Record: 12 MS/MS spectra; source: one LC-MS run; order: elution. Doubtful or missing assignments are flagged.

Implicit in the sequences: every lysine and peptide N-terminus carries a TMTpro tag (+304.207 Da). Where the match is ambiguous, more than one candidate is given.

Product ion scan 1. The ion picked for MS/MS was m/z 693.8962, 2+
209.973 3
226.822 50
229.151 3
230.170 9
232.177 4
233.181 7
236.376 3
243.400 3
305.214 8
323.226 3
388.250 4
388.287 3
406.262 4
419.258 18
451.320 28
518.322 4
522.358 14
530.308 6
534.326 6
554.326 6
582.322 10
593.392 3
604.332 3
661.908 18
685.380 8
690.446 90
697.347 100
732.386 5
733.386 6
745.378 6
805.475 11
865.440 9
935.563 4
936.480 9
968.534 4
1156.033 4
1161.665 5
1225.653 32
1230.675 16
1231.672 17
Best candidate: NYDPAAK (99%)
Measured neutral mass: 1385.778 Da
Peak assignments: b3 697.35, y4 690.45, y1 451.32, b1 419.26, y2 522.36, y5 805.48, b2 582.32, b5 865.44, b6 936.48, p-NH3²⁺ 685.38, tag ion 305.21, a2 554.33, y6 968.53, y3 593.39

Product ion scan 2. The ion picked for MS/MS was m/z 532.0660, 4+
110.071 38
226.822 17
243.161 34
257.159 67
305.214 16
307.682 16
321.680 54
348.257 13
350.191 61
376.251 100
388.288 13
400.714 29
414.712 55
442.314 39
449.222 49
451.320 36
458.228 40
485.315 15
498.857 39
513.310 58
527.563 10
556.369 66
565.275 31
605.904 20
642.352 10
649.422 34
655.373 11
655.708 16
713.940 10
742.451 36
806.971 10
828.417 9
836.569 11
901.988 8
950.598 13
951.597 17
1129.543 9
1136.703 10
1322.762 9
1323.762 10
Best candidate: AHEGESVDIKK (99%)
Measured neutral mass: 2124.235 Da
Peak assignments: b1 376.25, b2²⁺ 257.16, y4²⁺ 556.37, b4²⁺ 350.19, b2 513.31, b5²⁺ 414.71, b3²⁺ 321.68, b6-H2O²⁺ 449.22, b6²⁺ 458.23, y3²⁺ 498.86, y2²⁺ 442.31, imm H 110.07, y8²⁺ 742.45, y1 451.32, y6²⁺ 649.42, b8²⁺ 565.28, y5²⁺ 605.90, tag ion 305.21, a2 485.32, a1 348.26, b3 642.35, y9²⁺ 806.97, y7²⁺ 713.94, p-H2O⁴⁺ 527.56, b5 828.42, b8 1129.54

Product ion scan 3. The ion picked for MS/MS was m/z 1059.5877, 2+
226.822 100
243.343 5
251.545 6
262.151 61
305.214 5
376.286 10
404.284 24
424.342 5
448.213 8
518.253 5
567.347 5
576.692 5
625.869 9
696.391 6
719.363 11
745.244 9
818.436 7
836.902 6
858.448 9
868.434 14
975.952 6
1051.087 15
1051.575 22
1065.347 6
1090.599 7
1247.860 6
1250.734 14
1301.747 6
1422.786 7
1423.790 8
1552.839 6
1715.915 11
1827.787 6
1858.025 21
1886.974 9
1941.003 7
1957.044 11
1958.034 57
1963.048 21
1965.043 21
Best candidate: VYEGDKVVTAADSR (99%)
Measured neutral mass: 2117.161 Da
Peak assignments: y2 262.15, b1 404.28, p-NH3²⁺ 1051.09, y9 1250.73, b5 868.43, y7 719.36, a1 376.29, y9²⁺ 625.87, y11 isotope 1423.79, y4 448.21, y8 818.44, y11 1422.79, b3 696.39, tag ion 305.21, b2 567.35

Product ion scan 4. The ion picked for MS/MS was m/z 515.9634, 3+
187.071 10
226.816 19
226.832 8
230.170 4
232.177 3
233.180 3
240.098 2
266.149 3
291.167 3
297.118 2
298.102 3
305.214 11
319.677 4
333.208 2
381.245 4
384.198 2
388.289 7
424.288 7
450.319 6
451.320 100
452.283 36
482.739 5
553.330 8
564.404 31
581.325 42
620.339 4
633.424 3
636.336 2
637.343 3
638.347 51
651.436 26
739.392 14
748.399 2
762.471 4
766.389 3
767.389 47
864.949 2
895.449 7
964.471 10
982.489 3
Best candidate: FEGEQSLK (99%)
Measured neutral mass: 1544.868 Da
Peak assignments: y1 451.32, b3 638.35, b4 767.39, b2 581.33, b1 452.28, y2 564.40, y3 651.44, a4 739.39, tag ion 305.21, internal EG 187.07, b6-H2O 964.47, a2 553.33, b5 895.45, a1 424.29, y4-H2O²⁺ 381.25, b3-H2O 620.34, y4-NH3 762.47, b6 982.49, y3-H2O 633.42

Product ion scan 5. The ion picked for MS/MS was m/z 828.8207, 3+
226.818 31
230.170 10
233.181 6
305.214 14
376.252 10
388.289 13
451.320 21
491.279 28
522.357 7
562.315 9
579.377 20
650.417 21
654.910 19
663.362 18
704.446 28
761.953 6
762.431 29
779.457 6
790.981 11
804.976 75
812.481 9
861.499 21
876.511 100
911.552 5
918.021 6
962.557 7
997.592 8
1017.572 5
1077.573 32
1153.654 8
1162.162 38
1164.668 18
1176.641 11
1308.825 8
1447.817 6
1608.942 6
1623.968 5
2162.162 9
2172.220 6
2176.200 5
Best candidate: ADATVVTDVKPEAGAK (99%)
Measured neutral mass: 2483.440 Da
Peak assignments: y6 876.51, b10²⁺ 804.98, b8 1077.57, b5 762.43, y8²⁺ 704.45, b2 491.28, y1 451.32, b6 861.50, y4 650.42, y3 579.38, y7²⁺ 654.91, b4 663.36, tag ion 305.21, b9 1176.64, b1 376.25, b3 562.32, y10²⁺ 812.48, y14²⁺ 997.59, y2 522.36, b12²⁺ 918.02, b10 1608.94, y5 779.46, y9²⁺ 761.95, y12²⁺ 911.55, y10 1623.97, b15²⁺ 1017.57

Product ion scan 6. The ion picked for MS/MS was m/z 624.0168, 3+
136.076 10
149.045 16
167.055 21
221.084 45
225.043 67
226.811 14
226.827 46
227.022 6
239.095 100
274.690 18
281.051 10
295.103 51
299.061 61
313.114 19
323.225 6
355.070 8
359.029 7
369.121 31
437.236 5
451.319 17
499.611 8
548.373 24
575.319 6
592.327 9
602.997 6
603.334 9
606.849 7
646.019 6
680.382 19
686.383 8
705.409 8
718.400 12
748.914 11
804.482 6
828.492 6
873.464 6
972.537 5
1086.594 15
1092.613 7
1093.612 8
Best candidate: VDAPDAVVVIGSGPNR (60%)
Measured neutral mass: 1869.029 Da
Peak assignments: y12²⁺ 592.33, b6 873.46, b7 972.54

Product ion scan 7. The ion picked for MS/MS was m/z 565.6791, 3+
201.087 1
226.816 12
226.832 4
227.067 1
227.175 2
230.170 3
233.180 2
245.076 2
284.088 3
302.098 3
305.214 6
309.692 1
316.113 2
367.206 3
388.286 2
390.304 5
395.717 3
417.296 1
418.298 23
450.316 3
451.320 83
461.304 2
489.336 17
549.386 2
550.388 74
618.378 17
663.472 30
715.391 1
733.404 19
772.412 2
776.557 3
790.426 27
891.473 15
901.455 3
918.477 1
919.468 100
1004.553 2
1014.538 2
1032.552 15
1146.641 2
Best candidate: IAEDGEILVK (99%)
Measured neutral mass: 1694.015 Da
Peak assignments: b6 919.47, y1 451.32, y2 550.39, y3 663.47, b5 790.43, b1 418.30, b4 733.40, b2 489.34, b3 618.38, a6 891.47, b7 1032.55, tag ion 305.21, a1 390.30, internal EDG 302.10, y4 776.56, b6-H2O 901.46, internal EDG-H2O 284.09, internal AED 316.11, a7 1004.55, internal IL 227.18, b7-H2O 1014.54, b5-H2O 772.41, internal ED 245.08, internal AE 201.09, b4-H2O 715.39, internal ED-H2O 227.07

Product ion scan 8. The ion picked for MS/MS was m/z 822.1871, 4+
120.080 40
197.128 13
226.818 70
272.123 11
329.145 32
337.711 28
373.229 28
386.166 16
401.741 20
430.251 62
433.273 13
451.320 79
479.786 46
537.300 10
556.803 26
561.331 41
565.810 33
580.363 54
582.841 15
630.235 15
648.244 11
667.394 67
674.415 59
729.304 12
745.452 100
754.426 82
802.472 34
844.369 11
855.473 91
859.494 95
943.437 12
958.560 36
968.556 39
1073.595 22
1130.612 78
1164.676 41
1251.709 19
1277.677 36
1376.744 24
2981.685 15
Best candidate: QQLAGGVDGFVVNGTTGESPVLTSSEK (90%)
Measured neutral mass: 3284.719 Da
Peak assignments: b4 745.45, b6 859.49, y5 855.47, y4 754.43, y1 451.32, b9 1130.61, y3 667.39, b3 674.42, y2 580.36, y8 1164.68, b2 561.33, imm F 120.08, y6 968.56, b10 1277.68, b7 958.56, b5 802.47, internal GGVD 329.15, b11 1376.74, b8 1073.60, y9 1251.71, y8²⁺ 582.84, internal PV 197.13, b1 433.27, internal GVD 272.12

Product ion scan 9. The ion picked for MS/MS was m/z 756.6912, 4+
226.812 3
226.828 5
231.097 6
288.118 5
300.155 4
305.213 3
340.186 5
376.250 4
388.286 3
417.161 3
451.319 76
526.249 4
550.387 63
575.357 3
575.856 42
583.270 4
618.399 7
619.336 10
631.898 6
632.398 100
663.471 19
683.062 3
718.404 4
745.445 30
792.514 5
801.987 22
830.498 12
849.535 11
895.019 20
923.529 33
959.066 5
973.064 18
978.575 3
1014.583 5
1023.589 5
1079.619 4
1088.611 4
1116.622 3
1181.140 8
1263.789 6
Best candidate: AQDVKLPELGEGVTEGELVK (99%)
Measured neutral mass: 3022.736 Da
Peak assignments: b6²⁺ 632.40, y1 451.32, y2 550.39, b5²⁺ 575.86, b12²⁺ 923.53, b8²⁺ 745.45, b9²⁺ 801.99, b11²⁺ 895.02, y3 663.47, b13²⁺ 973.06, b10²⁺ 830.50, y5 849.54, b3 619.34, b17²⁺ 1181.14, b6 1263.79, internal TE 231.10, internal TEG 288.12, b14-H2O²⁺ 1014.58, y4 792.51, b14²⁺ 1023.59, internal LPE 340.19, internal PELGE 526.25, b4 718.40, internal PELGEG 583.27, y7 1079.62, b1 376.25, internal ELG 300.16, tag ion 305.21, internal TEGE 417.16, b16²⁺ 1116.62, y6 978.58

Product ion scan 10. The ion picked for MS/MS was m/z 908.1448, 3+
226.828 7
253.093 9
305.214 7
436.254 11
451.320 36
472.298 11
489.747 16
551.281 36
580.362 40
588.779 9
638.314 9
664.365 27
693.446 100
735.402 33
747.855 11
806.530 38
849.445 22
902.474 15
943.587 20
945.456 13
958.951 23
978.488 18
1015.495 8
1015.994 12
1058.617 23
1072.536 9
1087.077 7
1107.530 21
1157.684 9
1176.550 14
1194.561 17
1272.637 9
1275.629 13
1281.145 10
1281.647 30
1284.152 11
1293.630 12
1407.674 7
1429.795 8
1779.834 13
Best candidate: MDIANEESVNSAVDHILEK (99%)
Measured neutral mass: 2721.413 Da
Peak assignments: y3 693.45, y2 580.36, y4 806.53, y1 451.32, b2 551.28, b4 735.40, b3 664.37, y6 1058.62, b15²⁺ 958.95, b5 849.45, b7 1107.53, y5 943.59, b6 978.49, b8 1194.56, p-NH3³⁺ 902.47, b8-H2O 1176.55, b14 1779.83, b9-H2O 1275.63, b16²⁺ isotope 1015.99, b9 1293.63, b1 436.25, y5²⁺ 472.30, y7 1157.68, internal DH 253.09, b16²⁺ 1015.50, y10 1429.80, tag ion 305.21, b10 1407.67

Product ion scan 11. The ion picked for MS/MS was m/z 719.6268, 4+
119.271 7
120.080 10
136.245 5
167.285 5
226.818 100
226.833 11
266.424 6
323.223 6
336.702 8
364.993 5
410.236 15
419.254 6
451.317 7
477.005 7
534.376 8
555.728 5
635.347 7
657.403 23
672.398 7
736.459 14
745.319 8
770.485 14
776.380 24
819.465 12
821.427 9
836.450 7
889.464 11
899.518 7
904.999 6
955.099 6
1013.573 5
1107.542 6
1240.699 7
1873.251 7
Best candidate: NANDGISMVQTAEGGLNEIGNIVVR (90%)
Measured neutral mass: 2874.478 Da
Peak assignments: b5 776.38, y6 657.40, y7 770.49, b6 889.46, y12 1240.70, y8 899.52, b8 1107.54, b1 419.25, y9 1013.57

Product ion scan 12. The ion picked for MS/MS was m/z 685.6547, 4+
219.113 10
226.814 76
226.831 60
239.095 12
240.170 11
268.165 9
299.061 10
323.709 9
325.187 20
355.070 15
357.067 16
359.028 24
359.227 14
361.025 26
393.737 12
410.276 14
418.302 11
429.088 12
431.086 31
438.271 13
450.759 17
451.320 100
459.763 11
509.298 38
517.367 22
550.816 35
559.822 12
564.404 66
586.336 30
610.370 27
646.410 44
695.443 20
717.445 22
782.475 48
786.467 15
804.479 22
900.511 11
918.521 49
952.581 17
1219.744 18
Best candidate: LVEASNVTAFLAPGIGISMIK (99%)
Measured neutral mass: 2738.590 Da
Peak assignments: y1 451.32, y2 564.40, b6 918.52, y4 782.48, b3 646.41, y9²⁺ 610.37, b2 517.37, b4 717.45, b5 804.48, y3 695.44, internal PGIG 325.19, y9 1219.74, y6 952.58, b5-H2O 786.47, internal PGIGI 438.27, b6-H2O 900.51, b1 418.30, internal AF 219.11, internal PGI 268.17

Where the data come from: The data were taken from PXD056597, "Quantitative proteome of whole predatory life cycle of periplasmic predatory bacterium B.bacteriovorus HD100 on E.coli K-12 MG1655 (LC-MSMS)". Sample species: Bdellovibrio bacteriovorus HD100. The protease here was trypsin. Measured on Orbitrap Fusion Lumos.